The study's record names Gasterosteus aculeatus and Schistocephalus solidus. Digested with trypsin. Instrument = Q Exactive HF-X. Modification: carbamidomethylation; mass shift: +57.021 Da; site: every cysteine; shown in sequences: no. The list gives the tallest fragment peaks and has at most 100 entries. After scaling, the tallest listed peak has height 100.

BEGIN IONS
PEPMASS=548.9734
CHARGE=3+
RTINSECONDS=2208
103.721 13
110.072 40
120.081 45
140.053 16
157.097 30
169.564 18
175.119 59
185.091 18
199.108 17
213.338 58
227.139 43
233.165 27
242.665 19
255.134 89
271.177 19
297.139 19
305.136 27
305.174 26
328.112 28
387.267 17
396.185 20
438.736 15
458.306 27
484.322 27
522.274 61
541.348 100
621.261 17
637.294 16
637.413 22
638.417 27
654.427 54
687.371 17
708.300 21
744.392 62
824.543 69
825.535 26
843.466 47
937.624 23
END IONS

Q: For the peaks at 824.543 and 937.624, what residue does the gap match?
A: They sit 113.081 apart, and that matches leucine or isoleucine (L/I) (residue mass 113.084).

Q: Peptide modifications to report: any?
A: No modifications to list.

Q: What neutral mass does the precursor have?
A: By the relation M = (m/z − 1.00728) × 3, M is 1643.898 Da.

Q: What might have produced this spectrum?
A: SPEEQHLGILGPVLR, probability 0.99

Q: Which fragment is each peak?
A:
ion	m/z
y1	175.119
y3	387.267
y4	484.322
y4 2+	242.665
y5	541.348
y5 2+	271.177
y6	654.427
y8	824.543
y9	937.624
b2	185.091
b6	708.300
y6-NH3	637.413
a2	157.097
internal PEEQH	621.261
H immonium	110.072